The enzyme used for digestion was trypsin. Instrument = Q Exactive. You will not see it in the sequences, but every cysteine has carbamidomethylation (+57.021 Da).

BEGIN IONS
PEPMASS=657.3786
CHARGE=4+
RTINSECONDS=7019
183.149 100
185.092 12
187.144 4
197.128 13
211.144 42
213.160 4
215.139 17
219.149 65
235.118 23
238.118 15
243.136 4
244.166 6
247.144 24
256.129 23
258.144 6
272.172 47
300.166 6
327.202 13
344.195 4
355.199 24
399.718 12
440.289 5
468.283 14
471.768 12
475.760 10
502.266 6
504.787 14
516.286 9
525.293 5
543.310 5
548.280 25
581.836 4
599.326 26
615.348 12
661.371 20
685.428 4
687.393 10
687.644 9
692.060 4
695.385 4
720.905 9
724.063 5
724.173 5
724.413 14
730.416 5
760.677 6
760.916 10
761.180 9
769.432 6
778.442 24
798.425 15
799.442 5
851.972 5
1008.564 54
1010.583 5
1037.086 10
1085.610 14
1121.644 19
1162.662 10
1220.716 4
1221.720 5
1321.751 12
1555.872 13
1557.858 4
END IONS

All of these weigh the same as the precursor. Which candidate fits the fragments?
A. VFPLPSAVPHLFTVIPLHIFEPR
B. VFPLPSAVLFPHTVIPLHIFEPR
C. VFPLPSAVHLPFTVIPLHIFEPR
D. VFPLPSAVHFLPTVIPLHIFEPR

The answer is VFPLPSAVLFPHTVIPLHIFEPR, option B.

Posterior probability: 99%
Matched peaks: 183.149 (PL-CO internal); 219.149 (a2); 1008.564 (y8); 272.172 (y2); 211.144 (PL internal); 548.280 (y4); 778.442 (y13^2+); 247.144 (b2); 355.199 (PSAV internal); 256.129 (PSA internal); 235.118 (PH internal); 661.371 (y5); 1121.644 (y9); 238.118 (PSA-H2O internal); 798.425 (y6); 504.787 (y8^2+); 1085.610 (y19^2+); 468.283 (PSAVL internal); 1555.872 (y13); 185.092 (PS internal); 1321.751 (y11); 615.348 (PSAVLF internal); 399.718 (y6^2+); 1037.086 (y18^2+); 720.905 (y12-H2O^2+); 258.144 (SAV internal); 769.432 (y13-H2O^2+); 1221.720 (y10 13C); 851.972 (y14^2+); 344.195 (b3); 1220.716 (y10); 213.160 (VL internal)